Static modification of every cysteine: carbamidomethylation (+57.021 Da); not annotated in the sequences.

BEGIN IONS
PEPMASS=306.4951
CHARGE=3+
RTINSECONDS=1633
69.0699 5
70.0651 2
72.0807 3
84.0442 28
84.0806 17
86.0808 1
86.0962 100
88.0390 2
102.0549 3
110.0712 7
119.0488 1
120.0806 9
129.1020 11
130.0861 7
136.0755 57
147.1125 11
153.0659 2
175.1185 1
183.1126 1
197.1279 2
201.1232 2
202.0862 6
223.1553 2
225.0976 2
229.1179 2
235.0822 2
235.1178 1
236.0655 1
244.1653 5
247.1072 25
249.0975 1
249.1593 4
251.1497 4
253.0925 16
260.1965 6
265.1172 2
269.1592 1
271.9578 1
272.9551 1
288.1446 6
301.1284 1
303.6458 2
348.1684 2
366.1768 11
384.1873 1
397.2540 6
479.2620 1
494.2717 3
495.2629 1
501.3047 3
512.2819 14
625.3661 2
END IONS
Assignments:
147.11	y1+
260.20	y2+
397.25	y3+
512.28	y4+
625.37	y5+
129.10	y1-H2O+
130.09	y1-NH3+
494.27	y4-H2O+
102.05	a1+
265.12	a2+
201.12	int(ID-CO)
223.16	int(HL-CO)
225.10	int(DH-CO)
229.12	int(ID)
251.15	int(HL)
253.09	int(DH)
366.18	int(IDH)
479.26	int(IDHL)
84.04	imm E-H2O
84.08	imm K-NH3
86.10	imm L/I
88.04	imm D
110.07	imm H
136.08	imm Y
Possible peptides:
1) EYIDHLK (prob. 99%)
PTMs: none
Formula: C42H64N10O13
Calculated monoisotopic mass: 916.4654 Da
Intensity explained: 77%
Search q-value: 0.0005
Source protein: SURP and G-patch domain-containing protein 2 (SUGP2, Q8IX01)
Stretches of unproven order: E1-Y2

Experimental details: Species in the dataset: Caenorhabditis elegans and Homo sapiens. For digestion, trypsin was used. Instrument used: Q Exactive HF. Fragmentation used: HCD.